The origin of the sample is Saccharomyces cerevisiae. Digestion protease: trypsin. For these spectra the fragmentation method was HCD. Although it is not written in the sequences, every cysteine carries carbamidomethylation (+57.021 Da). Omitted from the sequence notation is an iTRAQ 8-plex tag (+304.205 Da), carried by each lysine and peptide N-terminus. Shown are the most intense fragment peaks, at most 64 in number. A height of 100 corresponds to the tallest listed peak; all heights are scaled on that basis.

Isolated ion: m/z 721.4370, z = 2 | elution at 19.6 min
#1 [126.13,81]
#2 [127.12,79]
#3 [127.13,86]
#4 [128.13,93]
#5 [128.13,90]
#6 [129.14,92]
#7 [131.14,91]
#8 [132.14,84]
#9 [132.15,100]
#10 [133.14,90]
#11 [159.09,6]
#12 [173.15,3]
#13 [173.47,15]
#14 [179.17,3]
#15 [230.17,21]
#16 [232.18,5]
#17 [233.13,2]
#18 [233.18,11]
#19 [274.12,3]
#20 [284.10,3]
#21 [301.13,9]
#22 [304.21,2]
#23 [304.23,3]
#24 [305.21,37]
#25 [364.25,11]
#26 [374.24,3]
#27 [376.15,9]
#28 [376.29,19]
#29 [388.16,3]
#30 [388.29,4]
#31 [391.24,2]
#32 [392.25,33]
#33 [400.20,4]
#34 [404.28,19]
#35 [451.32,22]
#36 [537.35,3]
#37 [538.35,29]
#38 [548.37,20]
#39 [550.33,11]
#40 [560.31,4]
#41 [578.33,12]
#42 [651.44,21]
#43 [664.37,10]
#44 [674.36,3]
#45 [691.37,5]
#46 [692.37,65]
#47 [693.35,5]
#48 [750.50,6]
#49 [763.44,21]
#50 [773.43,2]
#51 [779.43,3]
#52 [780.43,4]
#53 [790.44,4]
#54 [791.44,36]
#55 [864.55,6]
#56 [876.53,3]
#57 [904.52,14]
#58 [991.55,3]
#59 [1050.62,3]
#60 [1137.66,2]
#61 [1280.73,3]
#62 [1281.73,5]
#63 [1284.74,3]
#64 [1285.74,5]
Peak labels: 451.32: y1 +K; 538.35: y2 +S; 651.44: y3 +I; 750.50: y4 +V; 864.55: y5 +N; 1050.62: y6 +W; 392.25: b1 +S; 578.33: b2 +W; 692.37: b3 +N; 791.44: b4 +V; 904.52: b5 +I; 991.55: b6 +S; 560.31: b2-H2O; 674.36: b3-H2O; 773.43: b4-H2O; 364.25: a1; 550.33: a2; 664.37: a3; 763.44: a4; 876.53: a5; 400.20: int WNV; 159.09: imm(W); 305.21: cleaved tag
Candidate sequences:
1) SWNVISK (secure)
Share of listed intensity explained: 25%
Bonds covered: 6 of 6
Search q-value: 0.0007